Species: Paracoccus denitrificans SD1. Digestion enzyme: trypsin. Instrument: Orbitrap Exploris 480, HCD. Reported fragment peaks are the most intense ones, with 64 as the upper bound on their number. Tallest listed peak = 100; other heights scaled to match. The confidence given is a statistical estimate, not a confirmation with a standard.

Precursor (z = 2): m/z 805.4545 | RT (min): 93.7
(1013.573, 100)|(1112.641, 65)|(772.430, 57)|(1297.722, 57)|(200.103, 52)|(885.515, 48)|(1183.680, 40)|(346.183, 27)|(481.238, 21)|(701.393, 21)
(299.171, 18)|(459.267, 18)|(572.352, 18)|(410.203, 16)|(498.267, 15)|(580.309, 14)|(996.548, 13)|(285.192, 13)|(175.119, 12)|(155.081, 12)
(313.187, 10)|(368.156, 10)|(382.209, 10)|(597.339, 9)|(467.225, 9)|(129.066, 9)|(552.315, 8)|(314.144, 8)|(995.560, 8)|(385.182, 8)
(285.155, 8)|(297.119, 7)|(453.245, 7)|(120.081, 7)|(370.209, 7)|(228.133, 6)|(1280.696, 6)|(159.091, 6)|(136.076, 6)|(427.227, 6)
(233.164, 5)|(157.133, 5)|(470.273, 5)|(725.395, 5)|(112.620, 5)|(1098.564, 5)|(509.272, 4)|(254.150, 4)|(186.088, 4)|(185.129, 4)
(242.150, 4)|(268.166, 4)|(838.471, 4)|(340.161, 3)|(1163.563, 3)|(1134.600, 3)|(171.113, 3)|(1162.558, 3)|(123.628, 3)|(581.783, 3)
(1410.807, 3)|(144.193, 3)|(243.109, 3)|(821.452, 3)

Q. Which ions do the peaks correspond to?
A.
175.119,y1
346.183,y3
459.267,y4
572.352,y5
701.393,y6
772.430,y7
885.515,y8
1013.573,y9
1112.641,y10
1183.680,y11
1297.722,y12
1410.807,y13
129.066,b2
200.103,b3
313.187,b4
427.227,b5
498.267,b6
597.339,b7
725.395,b8
838.471,b9
995.560,y9-H2O
996.548,y9-NH3
1280.696,y12-NH3
410.203,b5-NH3
481.238,b6-NH3
580.309,b7-NH3
821.452,b9-NH3
285.192,a4
470.273,a6
157.133,int(AL-CO)
171.113,int(AV)
185.129,int(AL)
186.088,int(NA)
228.133,int(LN)
242.150,int(QI)
285.155,int(NAV)
299.171,int(ALN)
370.209,int(AALN)

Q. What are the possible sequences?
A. GAALNAVQIAELLGNR 99%

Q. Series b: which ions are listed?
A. b2, b3, b4, b5, b6, b7, b8 and b9.